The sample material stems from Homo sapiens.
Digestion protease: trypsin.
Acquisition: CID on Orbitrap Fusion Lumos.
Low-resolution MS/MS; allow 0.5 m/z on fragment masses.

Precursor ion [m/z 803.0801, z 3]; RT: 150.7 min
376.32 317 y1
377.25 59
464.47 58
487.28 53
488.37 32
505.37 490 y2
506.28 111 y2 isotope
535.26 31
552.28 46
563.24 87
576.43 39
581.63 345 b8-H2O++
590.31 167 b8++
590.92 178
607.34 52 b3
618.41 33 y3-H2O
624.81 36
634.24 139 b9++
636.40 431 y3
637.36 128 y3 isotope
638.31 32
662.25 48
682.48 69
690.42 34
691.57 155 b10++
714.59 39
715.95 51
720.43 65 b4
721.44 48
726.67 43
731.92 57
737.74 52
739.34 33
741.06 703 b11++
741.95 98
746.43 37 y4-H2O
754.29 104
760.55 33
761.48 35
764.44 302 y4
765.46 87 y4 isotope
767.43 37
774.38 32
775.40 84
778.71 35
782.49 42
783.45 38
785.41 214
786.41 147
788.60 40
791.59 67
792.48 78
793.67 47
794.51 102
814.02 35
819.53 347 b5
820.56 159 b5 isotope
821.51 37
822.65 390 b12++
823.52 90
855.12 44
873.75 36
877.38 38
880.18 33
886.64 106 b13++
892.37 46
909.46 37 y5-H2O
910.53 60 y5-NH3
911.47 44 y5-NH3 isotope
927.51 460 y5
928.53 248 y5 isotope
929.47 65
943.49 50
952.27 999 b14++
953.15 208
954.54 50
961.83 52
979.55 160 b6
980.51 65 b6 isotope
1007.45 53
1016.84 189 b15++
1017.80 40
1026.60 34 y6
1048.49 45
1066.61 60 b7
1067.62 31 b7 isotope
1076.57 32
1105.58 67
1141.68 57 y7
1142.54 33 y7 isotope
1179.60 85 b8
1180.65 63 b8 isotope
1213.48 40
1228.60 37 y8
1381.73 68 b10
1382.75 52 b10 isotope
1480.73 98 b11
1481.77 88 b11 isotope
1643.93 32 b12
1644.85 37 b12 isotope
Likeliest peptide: (tmt)-FTELVC(cam)SLSDVYQMEK(tmt)
ID confidence: 99%
Mass error: -1.3 ppm
Matched intensity: 69%
Taxon: Homo sapiens
Neutral mass: 2406.218 Da
Stretches of unproven order: F1-E3